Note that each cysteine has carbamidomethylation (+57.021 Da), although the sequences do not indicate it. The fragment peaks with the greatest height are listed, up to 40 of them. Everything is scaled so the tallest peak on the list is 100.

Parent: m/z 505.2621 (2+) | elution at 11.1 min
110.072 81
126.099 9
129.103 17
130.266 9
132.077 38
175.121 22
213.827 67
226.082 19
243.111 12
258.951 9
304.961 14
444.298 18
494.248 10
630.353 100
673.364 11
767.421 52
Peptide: NQHGEVVAR
Probability: 99%
Mods: none | Theoretical neutral mass: 1008.5101 Da | Mass error: -0.4 ppm | Intensity explained: 62% | Bond coverage: 4 of 8 | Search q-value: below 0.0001 | Precursor neutral mass: 1008.510 Da | Stretches of unproven order: N1-Q2, G4-E5, V6-A8
Fragment matches:
| m/z | ion |
|---|---|
| 175.121 | y1 |
| 444.298 | y4 |
| 630.353 | y6 |
| 767.421 | y7 |
| 243.111 | b2 |
| 226.082 | b2-NH3 |
| 110.072 | imm(H) |

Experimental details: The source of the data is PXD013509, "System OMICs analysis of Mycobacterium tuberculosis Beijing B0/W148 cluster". The biological source of the sample is Mycobacterium tuberculosis. Digestion enzyme: trypsin. The instrument in this experiment was Q Exactive.